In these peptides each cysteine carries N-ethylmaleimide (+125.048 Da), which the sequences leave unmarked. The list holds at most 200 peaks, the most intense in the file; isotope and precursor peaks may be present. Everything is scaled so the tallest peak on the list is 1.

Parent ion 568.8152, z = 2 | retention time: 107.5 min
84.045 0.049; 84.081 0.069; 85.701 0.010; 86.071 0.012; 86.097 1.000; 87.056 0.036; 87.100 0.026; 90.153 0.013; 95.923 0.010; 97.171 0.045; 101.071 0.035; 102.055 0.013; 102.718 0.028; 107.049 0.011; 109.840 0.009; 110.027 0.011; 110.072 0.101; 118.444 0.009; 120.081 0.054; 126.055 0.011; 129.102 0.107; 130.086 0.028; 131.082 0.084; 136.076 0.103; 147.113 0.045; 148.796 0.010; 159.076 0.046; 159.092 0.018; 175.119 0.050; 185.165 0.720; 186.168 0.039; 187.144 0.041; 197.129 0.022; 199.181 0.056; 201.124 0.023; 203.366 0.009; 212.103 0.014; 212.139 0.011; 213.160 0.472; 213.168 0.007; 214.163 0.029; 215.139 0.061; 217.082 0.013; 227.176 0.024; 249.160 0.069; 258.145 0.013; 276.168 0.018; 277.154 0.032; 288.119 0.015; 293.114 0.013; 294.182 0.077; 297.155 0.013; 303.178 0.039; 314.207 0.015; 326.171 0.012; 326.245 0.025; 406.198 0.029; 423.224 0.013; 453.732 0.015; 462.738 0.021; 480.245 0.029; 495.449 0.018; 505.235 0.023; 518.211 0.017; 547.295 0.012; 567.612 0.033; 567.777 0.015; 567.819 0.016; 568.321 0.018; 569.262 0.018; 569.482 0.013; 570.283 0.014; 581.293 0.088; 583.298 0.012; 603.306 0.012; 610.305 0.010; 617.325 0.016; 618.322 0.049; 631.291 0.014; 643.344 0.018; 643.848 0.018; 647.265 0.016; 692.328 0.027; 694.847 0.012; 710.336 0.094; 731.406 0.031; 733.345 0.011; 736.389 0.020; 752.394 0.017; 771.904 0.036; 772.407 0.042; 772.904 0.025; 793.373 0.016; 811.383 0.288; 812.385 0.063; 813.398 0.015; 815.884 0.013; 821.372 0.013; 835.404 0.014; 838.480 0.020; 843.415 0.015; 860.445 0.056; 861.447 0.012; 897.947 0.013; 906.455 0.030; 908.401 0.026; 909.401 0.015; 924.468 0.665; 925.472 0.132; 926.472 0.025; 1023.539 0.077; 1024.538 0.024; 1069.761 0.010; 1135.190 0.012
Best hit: IVITETGEFK
Probability: 0.99
PTMs: none | Molecular formula: C52H85N11O17 | Monoisotopic mass: 1135.6125 Da | Explained intensity: 74% | Backbone bonds with an ion: 9 of 9
Assignments: y1 147.113, y2 294.182, y3 423.224, y4 480.245, y5 581.293, y6 710.336, y7 811.383, y7++ 406.198, y8 924.468, y8++ 462.738, y9 1023.539, b2 213.160, b3 326.245, y1-H2O 129.102, y1-NH3 130.086, y2-NH3 277.154, y6-H2O 692.328, y7-H2O 793.373, y8-H2O 906.455, y8-H2O++ 453.732, a2 185.165, int. TG-CO 131.082, int. TG 159.076, int. IT-CO 187.144, int. IT-H2O 197.129, int. IT 215.139, int. ETG 288.119, int. VIT 314.207, imm E-H2O 84.045, imm K-NH3 84.081, imm L/I 86.097, imm E 102.055, imm F 120.081, imm L/I M+1 87.100, a2 M+1 186.168, b2 M+1 214.163, y7 M+1 812.385, y8 M+1 925.472, y8 M+2 926.472, y9 M+1 1024.538

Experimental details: The sample was taken from Drosophila melanogaster. Conditions of this sample: strain: S2R+; material: cells; genotype: control knockdown (lacZ dsRNA). For digestion, trypsin was used. The instrument in this experiment was Q Exactive Plus; ions were fragmented by HCD.